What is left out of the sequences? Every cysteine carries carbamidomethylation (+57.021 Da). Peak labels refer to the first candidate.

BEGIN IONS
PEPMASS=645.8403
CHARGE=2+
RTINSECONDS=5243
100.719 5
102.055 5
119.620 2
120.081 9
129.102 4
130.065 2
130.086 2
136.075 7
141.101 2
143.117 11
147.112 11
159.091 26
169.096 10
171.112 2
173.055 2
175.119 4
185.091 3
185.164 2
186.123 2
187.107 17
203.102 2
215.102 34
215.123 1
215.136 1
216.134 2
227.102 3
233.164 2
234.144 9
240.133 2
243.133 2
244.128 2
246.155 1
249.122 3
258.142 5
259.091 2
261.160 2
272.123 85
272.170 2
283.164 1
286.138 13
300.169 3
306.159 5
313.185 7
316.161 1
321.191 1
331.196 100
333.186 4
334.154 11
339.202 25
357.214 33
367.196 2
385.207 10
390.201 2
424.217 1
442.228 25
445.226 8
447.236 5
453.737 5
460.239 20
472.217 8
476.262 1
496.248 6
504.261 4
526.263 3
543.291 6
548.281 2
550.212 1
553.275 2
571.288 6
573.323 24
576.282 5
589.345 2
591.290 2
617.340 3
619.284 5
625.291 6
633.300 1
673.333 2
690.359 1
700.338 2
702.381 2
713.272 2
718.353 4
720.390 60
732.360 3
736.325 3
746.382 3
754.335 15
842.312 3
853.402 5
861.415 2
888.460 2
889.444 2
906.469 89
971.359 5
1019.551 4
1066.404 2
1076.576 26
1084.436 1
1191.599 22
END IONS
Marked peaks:
147.11: y1
234.14: y2
331.20: y3
460.24: y4
573.32: y5
720.39: y6
906.47: y7
453.74: y7^2
1019.55: y8
1076.58: y9
1191.60: y10
215.10: b2
272.12: b3
385.21: b4
571.29: b5
718.35: b6
129.10: y1-H2O
130.09: y1-NH3
216.13: y2-H2O
313.19: y3-H2O
442.23: y4-H2O
702.38: y6-H2O
888.46: y7-H2O
889.44: y7-NH3
445.23: y7-NH3^2
367.20: b4-H2O
553.28: b5-H2O
700.34: b6-H2O
187.11: a2
244.13: a3
357.21: a4
543.29: a5
690.36: a6
143.12: int. GL-CO
171.11: int. GL
173.06: int. DG
185.09: int. PS
215.14: int. IE-CO
227.10: int. EP
233.16: int. FI-CO
243.13: int. IE
261.16: int. FI
286.14: int. DGL
300.17: int. LW
306.16: int. WF-CO
334.15: int. WF
390.20: int. FIE
447.24: int. LWF
472.22: int. DGLW
504.26: int. GLWF
576.28: int. WFIE
102.06: imm. E
120.08: imm. F
159.09: imm. W
Peptide candidates: {"VDGLWFIEPSK": "99%"}
Calculated monoisotopic mass: 1289.6656 Da
Mass error: +0.4 ppm
Backbone bonds with an ion: 10 of 10
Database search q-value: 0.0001
Source protein: starch synthase (AXG93_4085s1320, A0A176WHZ6)
Location: 434-444
Species: Marchantia polymorpha

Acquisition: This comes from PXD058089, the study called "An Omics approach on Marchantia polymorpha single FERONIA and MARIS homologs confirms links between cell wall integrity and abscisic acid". This one is from Marchantia polymorpha. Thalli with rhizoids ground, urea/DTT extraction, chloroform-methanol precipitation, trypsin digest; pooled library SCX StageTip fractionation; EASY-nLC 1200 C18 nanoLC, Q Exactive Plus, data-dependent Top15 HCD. Conditions of this sample: run type: fraction series; material: thallus with rhizoids; pooled conditions: Tak-1, Tak-2, Mpfer-1, Mpmri-1; extract: strong cation exchange fractionation; fraction: SCX fraction 7. The protein sample was treated with trypsin for digestion. Recorded with HCD fragmentation (instrument: Q Exactive Plus).